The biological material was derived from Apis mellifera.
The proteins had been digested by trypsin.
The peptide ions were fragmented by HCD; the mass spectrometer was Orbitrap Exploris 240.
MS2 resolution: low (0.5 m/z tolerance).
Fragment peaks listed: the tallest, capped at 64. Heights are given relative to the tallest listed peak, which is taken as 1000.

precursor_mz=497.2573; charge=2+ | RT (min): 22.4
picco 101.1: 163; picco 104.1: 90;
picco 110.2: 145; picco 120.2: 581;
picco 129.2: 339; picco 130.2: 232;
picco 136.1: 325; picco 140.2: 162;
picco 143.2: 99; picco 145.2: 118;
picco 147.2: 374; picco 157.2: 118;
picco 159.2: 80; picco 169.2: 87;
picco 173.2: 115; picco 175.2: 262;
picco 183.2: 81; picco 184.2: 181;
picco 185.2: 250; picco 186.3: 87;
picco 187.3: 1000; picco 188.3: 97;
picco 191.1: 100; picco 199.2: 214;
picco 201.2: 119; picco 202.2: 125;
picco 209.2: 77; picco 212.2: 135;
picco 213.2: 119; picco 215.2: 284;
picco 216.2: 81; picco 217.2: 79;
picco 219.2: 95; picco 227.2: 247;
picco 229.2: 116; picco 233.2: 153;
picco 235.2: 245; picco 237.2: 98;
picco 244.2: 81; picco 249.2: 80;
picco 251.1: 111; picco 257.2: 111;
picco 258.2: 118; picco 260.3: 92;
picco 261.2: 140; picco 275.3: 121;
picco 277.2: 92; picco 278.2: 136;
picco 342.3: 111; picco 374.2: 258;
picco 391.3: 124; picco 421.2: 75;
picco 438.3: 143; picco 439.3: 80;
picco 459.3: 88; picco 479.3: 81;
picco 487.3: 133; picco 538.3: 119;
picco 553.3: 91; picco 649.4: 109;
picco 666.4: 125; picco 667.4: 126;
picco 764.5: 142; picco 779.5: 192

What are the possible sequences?
  QTPEFLMK (confidence 99%)

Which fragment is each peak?
120.2 immonium F, 147.2 y1+, 129.2 y1-H2O+, 101.1 a1+, 438.3 b4-H2O+, 764.5 y6+, 278.2 y2+, 212.2 b2-H2O+, 667.4 y5+, 202.2 a2+, 391.3 y3+, 538.3 y4+, 260.3 y2-H2O+, 104.1 immonium M

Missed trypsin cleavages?
Missed sites: 0.

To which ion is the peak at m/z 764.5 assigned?
What appears at m/z 764.5 is y6+, namely the last 6 residues (PEFLMK), charge 1+.

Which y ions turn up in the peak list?
y1, y2, y3, y4, y5 and y6.